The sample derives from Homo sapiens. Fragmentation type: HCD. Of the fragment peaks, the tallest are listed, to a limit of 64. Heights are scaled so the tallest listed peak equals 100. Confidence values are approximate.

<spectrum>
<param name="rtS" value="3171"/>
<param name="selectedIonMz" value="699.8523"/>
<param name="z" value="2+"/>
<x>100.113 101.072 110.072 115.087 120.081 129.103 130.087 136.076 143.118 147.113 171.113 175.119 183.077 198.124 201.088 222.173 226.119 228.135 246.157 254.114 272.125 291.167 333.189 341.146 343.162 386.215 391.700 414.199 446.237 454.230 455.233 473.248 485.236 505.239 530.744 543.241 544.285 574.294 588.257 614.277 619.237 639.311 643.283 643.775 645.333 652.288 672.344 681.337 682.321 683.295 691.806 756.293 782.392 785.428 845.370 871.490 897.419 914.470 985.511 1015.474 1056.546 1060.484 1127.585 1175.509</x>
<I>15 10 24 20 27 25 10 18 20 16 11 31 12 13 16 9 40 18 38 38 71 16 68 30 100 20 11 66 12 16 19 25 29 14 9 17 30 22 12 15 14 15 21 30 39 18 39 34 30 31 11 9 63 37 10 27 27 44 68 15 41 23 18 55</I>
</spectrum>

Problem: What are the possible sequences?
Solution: [Acetyl]-ASAAAAELQASGGPR, 99%

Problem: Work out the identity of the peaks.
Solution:
- 101.072: immonium Q
- 175.119: y1+
- 183.077: b2-H2O+
- 201.088: b2+
- 254.114: b3-H2O+
- 272.125: b3+
- 343.162: b4+
- 386.215: y4+
- 414.199: b5+
- 455.233: y5-H2O+
- 473.248: y5+
- 485.236: b6+
- 544.285: y6+
- 614.277: b7+
- 672.344: y7+
- 785.428: y8+
- 914.470: y9+
- 985.511: y10+
- 1056.546: y11+
- 1127.585: y12+

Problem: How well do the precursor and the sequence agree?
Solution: The m/z should be 699.8522 in theory, so the error is +0.1 ppm.